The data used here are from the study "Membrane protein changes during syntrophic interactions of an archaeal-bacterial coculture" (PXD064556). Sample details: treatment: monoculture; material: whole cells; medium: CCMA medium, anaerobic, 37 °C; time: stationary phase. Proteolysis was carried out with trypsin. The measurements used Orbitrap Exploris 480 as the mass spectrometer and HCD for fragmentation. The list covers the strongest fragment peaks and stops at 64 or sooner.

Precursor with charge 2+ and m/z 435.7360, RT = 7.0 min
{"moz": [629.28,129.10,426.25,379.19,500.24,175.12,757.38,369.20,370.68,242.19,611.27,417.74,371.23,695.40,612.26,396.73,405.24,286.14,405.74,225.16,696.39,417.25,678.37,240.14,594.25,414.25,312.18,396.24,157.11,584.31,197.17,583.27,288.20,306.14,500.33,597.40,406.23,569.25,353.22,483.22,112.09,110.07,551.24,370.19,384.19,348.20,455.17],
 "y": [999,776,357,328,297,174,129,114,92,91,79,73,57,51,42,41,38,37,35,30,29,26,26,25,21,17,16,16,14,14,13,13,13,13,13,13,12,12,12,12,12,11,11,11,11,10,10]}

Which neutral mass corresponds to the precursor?
869.457 Da. Working: subtract the proton mass 1.00728 from the m/z, then multiply by 2.

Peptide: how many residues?
The peptide is 7 residues long.

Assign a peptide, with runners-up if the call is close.
LKEMGHR, secure, 99%

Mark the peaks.
y1+	175.12
y2+	312.18
y3+	369.20
y4+	500.24
y5+	629.28
y6+	757.38
y6++	379.19
b2+	242.19
b3+	371.23
y1-H2O+	157.11
y4-NH3+	483.22
y5-H2O+	611.27
y5-NH3+	612.26
y5-H2O++	306.14
y6-H2O++	370.19
y6-NH3++	370.68
b2-NH3+	225.16
b3-H2O+	353.22
internal-EMGH	455.17
H immonium	110.07
R-NH3 immonium	112.09